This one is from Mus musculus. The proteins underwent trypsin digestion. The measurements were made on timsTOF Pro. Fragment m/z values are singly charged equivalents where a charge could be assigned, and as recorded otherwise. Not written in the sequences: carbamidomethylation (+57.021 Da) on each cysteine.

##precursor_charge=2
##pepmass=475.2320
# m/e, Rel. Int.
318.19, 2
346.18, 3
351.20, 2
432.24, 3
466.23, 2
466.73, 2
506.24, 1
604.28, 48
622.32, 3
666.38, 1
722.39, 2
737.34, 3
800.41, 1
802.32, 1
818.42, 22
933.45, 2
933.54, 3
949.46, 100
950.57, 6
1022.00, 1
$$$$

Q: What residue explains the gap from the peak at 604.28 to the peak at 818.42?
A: The distance between the peaks is 214.14, which fits the residue mass of lysine (K) with hydroxyisobutyrylation, 214.13.

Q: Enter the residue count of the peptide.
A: 7 amino acid residues.

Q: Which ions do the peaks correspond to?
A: y3 = 432.24, y5 = 604.28, y6 = 818.42, b2 = 346.18, y6-18 = 800.41, a2 = 318.19, precursor-18^2+ = 466.23, precursor = 949.46, precursor-18^2+ isotope = 466.73

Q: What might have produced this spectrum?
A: MK(hib)GDWAR
Estimated confidence: 0.90

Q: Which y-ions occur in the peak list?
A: y3, y5 and y6.